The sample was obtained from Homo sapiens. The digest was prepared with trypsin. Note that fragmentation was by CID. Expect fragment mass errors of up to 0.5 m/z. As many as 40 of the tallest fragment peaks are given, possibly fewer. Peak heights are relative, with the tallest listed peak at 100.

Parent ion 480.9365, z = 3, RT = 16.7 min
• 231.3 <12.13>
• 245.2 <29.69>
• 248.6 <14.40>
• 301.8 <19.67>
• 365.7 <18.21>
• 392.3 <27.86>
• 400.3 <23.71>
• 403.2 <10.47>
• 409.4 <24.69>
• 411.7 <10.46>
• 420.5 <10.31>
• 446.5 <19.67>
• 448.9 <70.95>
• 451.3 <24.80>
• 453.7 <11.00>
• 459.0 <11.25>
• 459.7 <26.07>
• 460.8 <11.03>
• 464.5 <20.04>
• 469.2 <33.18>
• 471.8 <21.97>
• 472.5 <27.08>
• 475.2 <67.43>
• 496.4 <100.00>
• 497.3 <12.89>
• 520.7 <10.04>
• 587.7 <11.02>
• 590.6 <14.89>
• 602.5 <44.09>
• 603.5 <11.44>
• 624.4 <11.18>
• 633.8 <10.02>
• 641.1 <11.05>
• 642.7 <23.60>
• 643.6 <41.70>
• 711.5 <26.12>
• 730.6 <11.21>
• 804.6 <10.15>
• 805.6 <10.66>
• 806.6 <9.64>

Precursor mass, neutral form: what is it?
Multiplying (m/z − 1.00728) by 3 gives a neutral mass of 1439.788 Da.

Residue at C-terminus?
It is arginine (R).

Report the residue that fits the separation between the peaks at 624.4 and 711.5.
Between the peaks lies a gap of 87.1, matching serine (S), for which the residue mass is 87.0.

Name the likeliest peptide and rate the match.
(tmtpro)-SPLQSQPHSR (prob. 99%)

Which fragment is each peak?
| m/z | ion |
|---|---|
| 496.4 | y4 |
| 475.2 | p-H2O 3+ |
| 602.5 | b3 |
| 245.2 | y2-NH3 or b2 2+ |
| 392.3 | b1 |
| 711.5 | y6 |
| 409.4 | b5 2+ |
| 464.5 | b6-H2O 2+ |
| 590.6 | b8 2+ |
| 497.3 | y4 M+1 |
| 603.5 | b3 M+1 |
| 730.6 | b4 |
| 624.4 | y5 |
| 420.5 | y7 2+ |